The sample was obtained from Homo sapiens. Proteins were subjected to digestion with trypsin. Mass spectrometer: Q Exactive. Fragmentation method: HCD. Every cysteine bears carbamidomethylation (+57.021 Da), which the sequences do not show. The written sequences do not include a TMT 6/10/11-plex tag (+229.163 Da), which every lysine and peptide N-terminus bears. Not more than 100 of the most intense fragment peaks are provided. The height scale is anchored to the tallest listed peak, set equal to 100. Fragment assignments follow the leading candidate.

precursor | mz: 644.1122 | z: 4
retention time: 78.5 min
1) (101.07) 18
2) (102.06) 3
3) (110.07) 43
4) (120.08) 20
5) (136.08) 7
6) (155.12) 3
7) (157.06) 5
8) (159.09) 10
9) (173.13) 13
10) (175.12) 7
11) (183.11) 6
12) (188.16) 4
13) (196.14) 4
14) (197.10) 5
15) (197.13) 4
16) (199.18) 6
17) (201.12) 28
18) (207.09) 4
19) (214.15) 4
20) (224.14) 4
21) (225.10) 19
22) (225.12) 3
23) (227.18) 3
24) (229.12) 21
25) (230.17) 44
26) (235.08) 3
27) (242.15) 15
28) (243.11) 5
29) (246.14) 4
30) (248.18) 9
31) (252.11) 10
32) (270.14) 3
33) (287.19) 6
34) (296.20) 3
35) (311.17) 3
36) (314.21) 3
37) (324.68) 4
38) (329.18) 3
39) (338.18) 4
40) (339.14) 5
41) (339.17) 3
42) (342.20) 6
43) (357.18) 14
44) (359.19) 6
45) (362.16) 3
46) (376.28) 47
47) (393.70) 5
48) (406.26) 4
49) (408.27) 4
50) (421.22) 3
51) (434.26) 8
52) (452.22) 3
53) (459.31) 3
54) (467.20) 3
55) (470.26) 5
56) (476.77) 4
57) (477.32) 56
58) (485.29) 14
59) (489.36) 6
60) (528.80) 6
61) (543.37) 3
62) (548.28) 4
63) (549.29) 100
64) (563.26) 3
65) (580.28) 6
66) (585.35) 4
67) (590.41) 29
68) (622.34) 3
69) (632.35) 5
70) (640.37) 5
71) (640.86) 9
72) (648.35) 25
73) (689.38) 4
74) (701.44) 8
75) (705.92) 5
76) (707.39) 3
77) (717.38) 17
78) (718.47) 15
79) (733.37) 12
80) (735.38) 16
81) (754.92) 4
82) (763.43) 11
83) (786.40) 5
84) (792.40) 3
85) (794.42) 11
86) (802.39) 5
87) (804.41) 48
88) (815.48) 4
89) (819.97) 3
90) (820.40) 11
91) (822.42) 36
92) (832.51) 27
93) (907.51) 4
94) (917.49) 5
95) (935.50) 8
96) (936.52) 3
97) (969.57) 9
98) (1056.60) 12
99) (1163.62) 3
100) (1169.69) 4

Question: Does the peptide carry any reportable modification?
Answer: No, none to report.

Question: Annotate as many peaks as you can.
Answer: b3 at 549.29, y2 at 477.32, b6-H2O at 804.41, y1 at 376.28, tag ion at 230.17, immonium H at 110.07, b6 at 822.42, y3 at 590.41, internal-SI at 201.12, y5 at 832.51, b4 at 648.35, internal-LD at 229.12, immonium F at 120.08, internal-SH at 225.10, immonium Q at 101.07, b5-H2O at 717.38, b5 at 735.38, y4 at 718.47, internal-LQ at 242.15, internal-DLQ at 357.18, y6^2 at 485.29, internal-SI-CO at 173.13, y7 at 1056.60, a6 at 794.42, y11^2 at 763.43, internal-HN at 252.11, y9-NH3^2 at 640.86, y6 at 969.57, b7 at 935.50, b2 at 434.26, y4-NH3 at 701.44, internal-ILD at 342.20, internal-SI-H2O at 183.11, y7^2 at 528.80, internal-IL-CO at 199.18, b1 at 287.19, b7-H2O at 917.49, internal-LDLQ at 470.26, y10^2 at 705.92, internal-NQ at 243.11, y9-H2O^2 at 640.37, internal-SHN at 339.14, internal-SH-CO at 197.10, internal-LQ-CO at 214.15, a2 at 406.26, y5-NH3 at 815.48, y8^2 at 585.35, a7 at 907.51, internal-LSH at 338.18, y11-NH3^2 at 754.92, internal-SH-H2O at 207.09, y8 at 1169.69, y6-NH3^2 at 476.77, internal-QLS-H2O at 311.17, internal-QLS at 329.18, internal-SHNQ at 467.20, a5 at 707.39, internal-IL at 227.18, y12^2 at 819.97, internal-SIL at 314.21, internal-LSHN at 452.22, internal-SIL-H2O at 296.20, b9 at 1163.62, y2-H2O at 459.31

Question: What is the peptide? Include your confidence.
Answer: GFDVSSILDLQLSHNQLTK - 99%

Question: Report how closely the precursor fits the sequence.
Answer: Against the calculated m/z of 644.1139, the error is -2.7 ppm.

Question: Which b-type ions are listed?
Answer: b1, b2, b3, b4, b5, b6, b7 and b9.

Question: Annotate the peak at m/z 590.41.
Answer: That peak, m/z 590.41, is y3: the last 3 residues (LTK), charge 1+.